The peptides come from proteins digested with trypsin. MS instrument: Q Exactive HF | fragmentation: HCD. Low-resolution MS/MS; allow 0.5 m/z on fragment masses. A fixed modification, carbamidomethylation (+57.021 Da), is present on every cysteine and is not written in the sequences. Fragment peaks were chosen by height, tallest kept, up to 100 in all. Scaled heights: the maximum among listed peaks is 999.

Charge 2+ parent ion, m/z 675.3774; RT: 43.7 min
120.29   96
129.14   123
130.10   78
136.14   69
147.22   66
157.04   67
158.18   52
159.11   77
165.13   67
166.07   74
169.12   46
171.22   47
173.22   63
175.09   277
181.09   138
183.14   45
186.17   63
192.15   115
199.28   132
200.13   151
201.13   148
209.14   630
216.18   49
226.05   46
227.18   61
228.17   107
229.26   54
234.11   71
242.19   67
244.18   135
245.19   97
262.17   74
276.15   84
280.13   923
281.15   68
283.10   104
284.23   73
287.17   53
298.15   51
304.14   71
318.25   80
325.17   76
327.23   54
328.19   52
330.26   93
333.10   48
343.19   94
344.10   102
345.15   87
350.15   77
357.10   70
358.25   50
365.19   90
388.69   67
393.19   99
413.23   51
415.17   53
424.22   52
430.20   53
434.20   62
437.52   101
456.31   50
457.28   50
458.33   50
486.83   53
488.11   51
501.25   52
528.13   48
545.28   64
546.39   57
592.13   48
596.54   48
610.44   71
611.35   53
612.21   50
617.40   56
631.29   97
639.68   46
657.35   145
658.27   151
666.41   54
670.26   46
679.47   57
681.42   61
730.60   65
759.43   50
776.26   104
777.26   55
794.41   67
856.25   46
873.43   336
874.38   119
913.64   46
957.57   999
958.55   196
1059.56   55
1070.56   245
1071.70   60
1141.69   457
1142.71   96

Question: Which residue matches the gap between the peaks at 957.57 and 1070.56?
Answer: A difference of 112.99 is observed; it matches leucine or isoleucine (L/I), residue mass 113.08.

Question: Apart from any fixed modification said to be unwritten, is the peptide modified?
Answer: No, none to report.

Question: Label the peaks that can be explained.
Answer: {"y9+": 957.57, "b3+": 280.13, "b2+": 209.14, "y11+": 1141.69, "y1+": 175.09, "y10+": 1070.56, "y9+ isotope": 958.55, "y6+": 658.27, "a2+": 181.09, "b4+": 393.19, "y11+ isotope": 1142.71, "a4+": 365.19, "b3-H2O+": 262.17, "y2+": 304.14, "y1-H2O+": 157.04, "y5+": 545.28, "y10+ isotope": 1071.70, "y7+": 759.43}

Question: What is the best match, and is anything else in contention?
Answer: AHALPTTLGALER (99%)

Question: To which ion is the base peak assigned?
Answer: m/z 957.57 is y9+: the last 9 residues (PTTLGALER), charge 1+.

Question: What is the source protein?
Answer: Procollagen galactosyltransferase 1 (COLGALT1, Q8NBJ5), residues 64 to 76.